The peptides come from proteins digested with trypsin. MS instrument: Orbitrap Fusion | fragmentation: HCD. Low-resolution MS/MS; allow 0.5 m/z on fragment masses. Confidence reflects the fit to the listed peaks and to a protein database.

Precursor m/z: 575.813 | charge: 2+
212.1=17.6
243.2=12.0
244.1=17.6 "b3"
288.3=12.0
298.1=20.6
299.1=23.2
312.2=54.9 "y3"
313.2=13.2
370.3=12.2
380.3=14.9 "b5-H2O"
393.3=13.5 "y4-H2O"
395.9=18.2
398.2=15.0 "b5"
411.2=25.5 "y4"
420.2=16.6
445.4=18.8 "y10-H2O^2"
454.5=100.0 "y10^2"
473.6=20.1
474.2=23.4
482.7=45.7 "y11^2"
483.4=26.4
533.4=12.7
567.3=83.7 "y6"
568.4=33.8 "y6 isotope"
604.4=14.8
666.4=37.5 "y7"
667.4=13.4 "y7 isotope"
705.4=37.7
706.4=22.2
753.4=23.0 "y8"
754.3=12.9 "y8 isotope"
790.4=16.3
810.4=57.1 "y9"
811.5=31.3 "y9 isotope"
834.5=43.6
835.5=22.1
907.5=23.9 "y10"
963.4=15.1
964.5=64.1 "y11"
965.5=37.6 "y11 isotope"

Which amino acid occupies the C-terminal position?
Valine, i.e. V.

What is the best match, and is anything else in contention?
SVGPGSVGVVHGV
Chance of being right: 0.99

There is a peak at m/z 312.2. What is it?
m/z 312.2 is y3: the last 3 residues (HGV), charge 1+.